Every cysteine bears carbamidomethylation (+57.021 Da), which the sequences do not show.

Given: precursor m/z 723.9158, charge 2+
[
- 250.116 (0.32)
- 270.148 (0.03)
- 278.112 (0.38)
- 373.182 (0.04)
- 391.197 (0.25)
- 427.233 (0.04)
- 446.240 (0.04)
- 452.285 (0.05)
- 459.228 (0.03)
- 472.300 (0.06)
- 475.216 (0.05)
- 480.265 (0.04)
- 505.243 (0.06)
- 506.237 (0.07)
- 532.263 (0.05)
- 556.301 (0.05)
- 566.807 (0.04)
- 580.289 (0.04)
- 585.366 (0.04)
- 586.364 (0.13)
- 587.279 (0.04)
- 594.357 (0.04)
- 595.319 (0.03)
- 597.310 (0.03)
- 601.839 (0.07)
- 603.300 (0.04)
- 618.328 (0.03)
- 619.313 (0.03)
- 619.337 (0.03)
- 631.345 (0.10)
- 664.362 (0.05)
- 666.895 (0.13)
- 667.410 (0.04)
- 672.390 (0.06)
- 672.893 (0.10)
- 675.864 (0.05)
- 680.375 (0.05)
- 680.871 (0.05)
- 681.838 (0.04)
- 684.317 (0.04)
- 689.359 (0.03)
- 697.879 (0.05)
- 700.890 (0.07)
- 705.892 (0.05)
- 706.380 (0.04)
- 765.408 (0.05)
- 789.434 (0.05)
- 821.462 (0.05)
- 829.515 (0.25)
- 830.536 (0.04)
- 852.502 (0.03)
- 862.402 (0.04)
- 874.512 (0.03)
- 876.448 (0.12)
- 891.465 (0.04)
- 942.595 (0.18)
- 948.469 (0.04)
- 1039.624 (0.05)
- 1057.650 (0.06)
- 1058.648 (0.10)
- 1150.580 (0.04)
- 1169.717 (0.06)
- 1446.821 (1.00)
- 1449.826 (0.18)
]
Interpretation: NYINLAQEIIKK
Probability correct: 0.99
Other contenders: -
Elemental formula: C66H111N17O19
Bonds covered: 6 of 11
Precursor neutral mass: 1445.817 Da
Specificity: one end was not made by the enzyme
Fragment assignments: precursor 1446.82; b2 278.11; a2 250.12; y7 829.52; b3 391.20; y8 942.60; y11++ 666.90; y10 1169.72; b4 505.24; y9-NH3 1039.62; y10++ 585.37; b3-H2O 373.18; b6 689.36; b5 618.33

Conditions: Sample organism: Flavobacterium johnsoniae. Conditions of this sample: medium: CYE medium. The protein sample was treated with trypsin for digestion. Instrument for these spectra: timsTOF Pro.